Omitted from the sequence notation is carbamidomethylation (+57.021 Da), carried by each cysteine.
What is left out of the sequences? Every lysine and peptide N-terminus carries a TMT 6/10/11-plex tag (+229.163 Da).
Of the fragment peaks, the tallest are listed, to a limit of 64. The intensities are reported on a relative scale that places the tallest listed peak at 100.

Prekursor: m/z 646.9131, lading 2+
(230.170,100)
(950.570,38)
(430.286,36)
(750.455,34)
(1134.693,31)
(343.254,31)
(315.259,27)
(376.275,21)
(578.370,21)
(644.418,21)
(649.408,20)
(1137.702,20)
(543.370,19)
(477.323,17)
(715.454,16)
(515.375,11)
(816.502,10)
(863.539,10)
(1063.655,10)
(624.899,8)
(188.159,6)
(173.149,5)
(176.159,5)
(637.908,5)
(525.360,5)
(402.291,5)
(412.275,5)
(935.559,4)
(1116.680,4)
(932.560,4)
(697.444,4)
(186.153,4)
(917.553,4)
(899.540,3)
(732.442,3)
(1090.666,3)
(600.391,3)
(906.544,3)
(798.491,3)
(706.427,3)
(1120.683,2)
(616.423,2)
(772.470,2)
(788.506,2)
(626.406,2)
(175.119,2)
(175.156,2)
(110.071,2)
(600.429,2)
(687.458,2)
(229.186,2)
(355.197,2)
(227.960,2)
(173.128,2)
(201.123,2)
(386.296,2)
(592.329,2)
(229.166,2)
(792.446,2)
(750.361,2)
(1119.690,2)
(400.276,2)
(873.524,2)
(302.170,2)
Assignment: ISITATTK (firm)
Matched intensity: 77% | Cleavages seen: 7 of 7 | Neutral mass: 1291.812 Da | Order not shown by the fragments: none
Matched peaks: {"376.275": "y1", "477.323": "y2", "578.370": "y3", "649.408": "y4", "750.455": "y5", "863.539": "y6", "950.570": "y7", "343.254": "b1", "430.286": "b2", "543.370": "b3", "644.418": "b4", "715.454": "b5", "816.502": "b6", "917.553": "b7", "732.442": "y5-H2O", "932.560": "y7-H2O", "412.275": "b2-H2O", "525.360": "b3-H2O", "626.406": "b4-H2O", "697.444": "b5-H2O", "798.491": "b6-H2O", "899.540": "b7-H2O", "315.259": "a1", "402.291": "a2", "515.375": "a3", "616.423": "a4", "687.458": "a5", "788.506": "a6", "637.908": "prec-H2O²⁺", "173.128": "internal SI-CO", "201.123": "internal SI", "302.170": "internal SIT", "230.170": "tag ion"}

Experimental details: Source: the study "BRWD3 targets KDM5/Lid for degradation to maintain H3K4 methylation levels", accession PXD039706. Species: Drosophila melanogaster. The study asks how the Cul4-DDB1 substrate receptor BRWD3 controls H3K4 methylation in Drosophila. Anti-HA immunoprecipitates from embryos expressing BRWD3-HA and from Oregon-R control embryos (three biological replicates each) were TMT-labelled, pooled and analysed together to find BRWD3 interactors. Recorded for this sample: material: embryos; time: 18-24 h after egg laying; extract: anti-HA immunoprecipitation; mixed conditions: BRWD3-HA IP and Oregon-R control IP, 3 replicates each. Cleaved with trypsin. Fragmentation by HCD; spectra measured on Orbitrap Fusion.